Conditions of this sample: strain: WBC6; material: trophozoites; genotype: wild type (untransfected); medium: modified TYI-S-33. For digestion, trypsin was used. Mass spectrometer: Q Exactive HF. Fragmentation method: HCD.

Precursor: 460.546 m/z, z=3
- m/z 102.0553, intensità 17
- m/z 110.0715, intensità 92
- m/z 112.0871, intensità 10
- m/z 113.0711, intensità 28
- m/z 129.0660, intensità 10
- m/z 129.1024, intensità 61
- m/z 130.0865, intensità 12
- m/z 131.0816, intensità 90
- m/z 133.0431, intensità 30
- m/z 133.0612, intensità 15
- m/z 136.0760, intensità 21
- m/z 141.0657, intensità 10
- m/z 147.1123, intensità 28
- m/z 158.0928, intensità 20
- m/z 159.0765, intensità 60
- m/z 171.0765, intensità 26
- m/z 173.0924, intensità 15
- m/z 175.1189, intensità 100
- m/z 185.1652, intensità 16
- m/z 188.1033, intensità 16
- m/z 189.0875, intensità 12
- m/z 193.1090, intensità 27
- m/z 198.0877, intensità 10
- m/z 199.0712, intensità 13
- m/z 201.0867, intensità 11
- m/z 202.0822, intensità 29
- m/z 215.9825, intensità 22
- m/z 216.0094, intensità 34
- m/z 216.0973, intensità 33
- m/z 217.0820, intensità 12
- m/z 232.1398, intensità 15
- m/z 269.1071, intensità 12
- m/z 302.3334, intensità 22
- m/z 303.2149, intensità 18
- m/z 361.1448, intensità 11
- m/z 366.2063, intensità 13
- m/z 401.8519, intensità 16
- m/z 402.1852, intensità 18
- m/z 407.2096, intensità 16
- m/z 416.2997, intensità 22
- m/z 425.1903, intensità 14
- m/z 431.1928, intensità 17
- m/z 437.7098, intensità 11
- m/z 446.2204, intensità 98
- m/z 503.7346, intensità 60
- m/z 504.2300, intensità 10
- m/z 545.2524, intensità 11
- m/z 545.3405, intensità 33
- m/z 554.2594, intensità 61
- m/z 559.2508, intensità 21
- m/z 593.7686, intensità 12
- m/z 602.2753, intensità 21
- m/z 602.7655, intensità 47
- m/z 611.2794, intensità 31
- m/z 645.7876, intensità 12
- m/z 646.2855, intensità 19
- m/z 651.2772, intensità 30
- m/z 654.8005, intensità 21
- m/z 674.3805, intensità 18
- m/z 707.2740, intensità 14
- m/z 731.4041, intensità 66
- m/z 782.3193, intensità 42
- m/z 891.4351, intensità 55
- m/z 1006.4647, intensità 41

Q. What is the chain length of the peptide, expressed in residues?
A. Peptide length = 12 residues.

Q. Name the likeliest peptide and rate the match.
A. ASNTDC(cam)GEELKR (confidence 0.99)

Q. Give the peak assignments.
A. 175.1189 y1, 303.2149 y2, 416.2997 y3, 545.3405 y4, 674.3805 y5, 731.4041 y6, 366.2063 y6 2+, 891.4351 y7, 446.2204 y7 2+, 1006.4647 y8, 503.7346 y8 2+, 554.2594 y9 2+, 611.2794 y10 2+, 654.8005 y11 2+, 159.0765 b2, 158.0928 y1-NH3, 437.7098 y7-NH3 2+, 545.2524 y9-H2O 2+, 602.2753 y10-H2O 2+, 602.7655 y10-NH3 2+, 645.7876 y11-H2O 2+, 646.2855 y11-NH3 2+, 141.0657 b2-H2O, 131.0816 a2, 188.1033 internal NT-CO, 189.0875 internal TD-CO, 198.0877 internal NT-H2O, 199.0712 internal TD-H2O, 202.0822 internal SN, 216.0973 internal NT, 217.0820 internal TD, 102.0553 imm. E, 112.0871 imm. R-NH3, 133.0431 imm. C(cam)

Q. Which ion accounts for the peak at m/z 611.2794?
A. m/z 611.2794: y10 2+, the last 10 residues (NTDCGEELKR), charge 2+.

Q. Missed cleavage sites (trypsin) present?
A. The number of missed sites is 1: after K11.

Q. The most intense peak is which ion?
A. Ion: y1. m/z: 175.1189. Corresponds to the last residue (R), charge 1+.